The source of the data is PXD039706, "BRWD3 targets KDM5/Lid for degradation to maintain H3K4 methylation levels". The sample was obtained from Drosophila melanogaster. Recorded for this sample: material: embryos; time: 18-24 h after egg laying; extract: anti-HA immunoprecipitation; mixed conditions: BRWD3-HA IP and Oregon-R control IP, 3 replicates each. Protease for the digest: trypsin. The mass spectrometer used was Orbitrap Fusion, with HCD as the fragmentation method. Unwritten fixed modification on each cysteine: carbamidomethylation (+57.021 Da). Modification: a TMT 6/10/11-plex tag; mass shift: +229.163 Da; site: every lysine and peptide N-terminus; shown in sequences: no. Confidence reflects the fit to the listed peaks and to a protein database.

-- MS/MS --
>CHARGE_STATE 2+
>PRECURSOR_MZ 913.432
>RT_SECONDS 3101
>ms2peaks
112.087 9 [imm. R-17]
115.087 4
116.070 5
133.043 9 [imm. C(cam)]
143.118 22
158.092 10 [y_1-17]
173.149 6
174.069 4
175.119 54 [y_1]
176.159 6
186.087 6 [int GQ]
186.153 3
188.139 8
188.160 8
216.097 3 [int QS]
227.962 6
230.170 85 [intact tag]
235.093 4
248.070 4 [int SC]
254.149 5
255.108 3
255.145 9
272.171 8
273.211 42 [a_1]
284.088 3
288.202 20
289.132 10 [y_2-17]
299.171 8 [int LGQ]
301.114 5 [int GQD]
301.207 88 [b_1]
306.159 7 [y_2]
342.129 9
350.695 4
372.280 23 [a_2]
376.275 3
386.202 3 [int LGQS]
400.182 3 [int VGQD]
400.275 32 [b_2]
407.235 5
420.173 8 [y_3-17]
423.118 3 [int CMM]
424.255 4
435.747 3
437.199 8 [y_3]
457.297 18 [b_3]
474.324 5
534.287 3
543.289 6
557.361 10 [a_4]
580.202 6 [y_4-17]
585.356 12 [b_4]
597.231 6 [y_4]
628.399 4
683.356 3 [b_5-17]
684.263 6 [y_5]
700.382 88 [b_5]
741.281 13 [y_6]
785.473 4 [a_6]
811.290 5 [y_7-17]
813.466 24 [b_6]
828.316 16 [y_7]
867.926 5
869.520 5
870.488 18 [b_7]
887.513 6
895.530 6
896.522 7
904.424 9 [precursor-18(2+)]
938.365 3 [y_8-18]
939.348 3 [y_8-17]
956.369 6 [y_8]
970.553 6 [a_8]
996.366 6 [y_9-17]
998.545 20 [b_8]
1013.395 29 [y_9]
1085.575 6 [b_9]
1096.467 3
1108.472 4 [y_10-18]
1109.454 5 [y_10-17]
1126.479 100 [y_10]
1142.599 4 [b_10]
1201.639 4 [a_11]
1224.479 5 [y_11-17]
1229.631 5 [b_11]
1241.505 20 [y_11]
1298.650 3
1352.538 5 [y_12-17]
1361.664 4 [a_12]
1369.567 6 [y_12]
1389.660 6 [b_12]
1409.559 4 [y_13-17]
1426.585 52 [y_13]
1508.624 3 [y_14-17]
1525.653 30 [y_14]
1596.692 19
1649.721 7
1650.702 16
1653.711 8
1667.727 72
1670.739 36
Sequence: AVGQDLGQSGSCMMR, probability 99%
Mods: only the fixed ones
Formula: C69[13C]4H125N22[15N]O25S3
Matched intensity: 73%
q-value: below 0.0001
Protein: Viking, isoform A (vkg, Q9VMV5)
Protein positions: 1552-1566
Measured neutral mass: 1824.849 Da